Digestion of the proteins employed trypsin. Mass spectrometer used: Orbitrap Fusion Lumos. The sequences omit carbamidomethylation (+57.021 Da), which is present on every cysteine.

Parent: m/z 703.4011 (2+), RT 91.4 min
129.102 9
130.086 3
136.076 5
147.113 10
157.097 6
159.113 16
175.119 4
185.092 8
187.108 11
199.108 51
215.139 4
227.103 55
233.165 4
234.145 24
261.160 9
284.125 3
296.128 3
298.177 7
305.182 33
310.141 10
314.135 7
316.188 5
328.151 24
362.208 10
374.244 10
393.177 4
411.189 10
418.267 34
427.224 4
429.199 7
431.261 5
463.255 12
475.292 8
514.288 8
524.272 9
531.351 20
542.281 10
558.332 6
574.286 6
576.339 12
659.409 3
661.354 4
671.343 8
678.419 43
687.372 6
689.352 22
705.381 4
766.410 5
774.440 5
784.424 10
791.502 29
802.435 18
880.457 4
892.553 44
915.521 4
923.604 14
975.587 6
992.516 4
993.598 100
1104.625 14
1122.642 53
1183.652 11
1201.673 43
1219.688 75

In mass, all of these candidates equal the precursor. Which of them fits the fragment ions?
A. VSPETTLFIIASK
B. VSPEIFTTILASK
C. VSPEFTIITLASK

A
Matches among the b and y ions: 12 for A, 9 for B and 8 for C.

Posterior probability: 99%
Peak assignments: 129.102 is y1-H2O, 130.086 is y1-NH3, 147.113 is y1, 157.097 is int. SP-CO, 159.113 is a2, 185.092 is int. SP, 187.108 is b2, 199.108 is int. PE-CO, 215.139 is int. TL, 227.103 is int. PE, 233.165 is int. LF-CO, 234.145 is y2, 261.160 is int. LF, 298.177 is int. TTL-H2O, 305.182 is y3, 310.141 is int. PET-H2O, 314.135 is int. SPE, 316.188 is int. TTL, 328.151 is int. PET, 362.208 is int. TLF, 374.244 is int. LFI, 418.267 is y4, 429.199 is int. PETT, 463.255 is int. TTLF, 475.292 is int. TLFI, 531.351 is y5, 542.281 is int. PETTL, 678.419 is y6, 689.352 is int. PETTLF, 791.502 is y7, 892.553 is y8, 975.587 is y9-H2O, 993.598 is y9, 1104.625 is y10-H2O, 1122.642 is y10, 1201.673 is y11-H2O, 1219.688 is y11